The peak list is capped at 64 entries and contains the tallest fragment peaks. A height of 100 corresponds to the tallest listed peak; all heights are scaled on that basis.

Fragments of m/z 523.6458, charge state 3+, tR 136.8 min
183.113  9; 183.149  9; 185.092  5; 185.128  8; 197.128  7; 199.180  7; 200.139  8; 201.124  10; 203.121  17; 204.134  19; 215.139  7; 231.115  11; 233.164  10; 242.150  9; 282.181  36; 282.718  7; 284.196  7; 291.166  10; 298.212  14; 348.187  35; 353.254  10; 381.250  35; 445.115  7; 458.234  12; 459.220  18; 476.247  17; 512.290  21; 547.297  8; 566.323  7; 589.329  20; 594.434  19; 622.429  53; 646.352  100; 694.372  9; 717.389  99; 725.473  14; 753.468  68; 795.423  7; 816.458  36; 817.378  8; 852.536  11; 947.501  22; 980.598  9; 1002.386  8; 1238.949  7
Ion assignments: 185.128 (internal AI), 197.128 (b4-NH3^2+), 203.121 (internal VM-CO), 204.134 (y2), 231.115 (internal VM), 242.150 (internal LQ), 282.181 (internal IPA), 284.196 (internal AIV), 291.166 (y3), 348.187 (y4), 381.250 (internal PAIV), 458.234 (y5-H2O), 459.220 (y5-NH3), 476.247 (y5), 512.290 (internal PAIVM), 589.329 (y6), 594.434 (a6), 622.429 (b6), 646.352 (y7), 717.389 (y8), 725.473 (a7), 753.468 (b7), 816.458 (y9), 852.536 (b8), 947.501 (y10), 980.598 (b10)
Assignment: KIPAIVMVAGLQGSGK
Est. probability: 99%
Mods: none
Chemical formula: C70H125N19O19S
Error: +2.3 ppm
Explained intensity: 82%
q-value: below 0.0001
Source protein: Signal recognition particle protein (ffh, Q8KD87)
Protein positions: 99-114
Precursor neutral mass: 1567.916 Da

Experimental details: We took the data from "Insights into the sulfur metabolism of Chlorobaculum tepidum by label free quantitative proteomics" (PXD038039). Source species: Chlorobaculum tepidum TLS. Lysis in S-TRAP buffer, TCEP/IAA, S-TRAP digestion, C18 desalting; nanoLC (C18, 45 min gradient for globules, 180 min for cells) on Orbitrap Fusion Lumos, DDA, HCD. The proteins were cleaved with trypsin. Fragmentation used: HCD.